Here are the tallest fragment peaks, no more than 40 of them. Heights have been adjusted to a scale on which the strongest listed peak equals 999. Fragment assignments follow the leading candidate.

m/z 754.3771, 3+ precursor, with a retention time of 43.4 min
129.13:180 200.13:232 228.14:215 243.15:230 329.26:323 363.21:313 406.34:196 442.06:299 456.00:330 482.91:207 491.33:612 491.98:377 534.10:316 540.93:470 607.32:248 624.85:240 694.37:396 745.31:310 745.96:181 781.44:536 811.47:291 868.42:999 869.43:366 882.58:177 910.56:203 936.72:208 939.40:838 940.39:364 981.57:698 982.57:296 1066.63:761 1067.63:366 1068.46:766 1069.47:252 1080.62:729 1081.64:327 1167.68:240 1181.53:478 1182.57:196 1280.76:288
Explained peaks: 363.21 y3, 607.32 y5, 694.37 y6, 781.44 y7, 868.42 y8, 939.40 y9, 1068.46 y10, 1181.53 y11, 1280.76 y12, 811.47 b7, 406.34 b7^2+, 910.56 b8, 456.00 b8^2+, 981.57 b9, 491.33 b9^2+, 1080.62 b10, 540.93 b10^2+, 882.58 a8, 869.43 y8 13C, 940.39 y9 13C, 982.57 b9 13C, 1069.47 y10 13C, 1081.64 b10 13C, 1182.57 y11 13C
Top candidate: LLRNGQEVAVLEASSSEDMGR (high)
Monoisotopic mass: 2260.1118 Da
Intensity explained: 69%
Bonds covered: 11 of 20
Protein match: Actin filament-associated protein 1 (Afap1, Q80YS6)
Protein's organism: Mus musculus

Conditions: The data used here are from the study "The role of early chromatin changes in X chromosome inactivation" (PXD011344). Sample source (organism): Mus musculus. Sample details: strain: TX1072 female embryonic stem cell line or derived clone; material: embryonic stem cell nuclear extract; extract: anti-FLAG immunoprecipitation, on-bead digest. Protease used: trypsin. The instrument in this experiment was Orbitrap Fusion; ions were fragmented by HCD. Fragment m/z values are accurate only to about 0.5.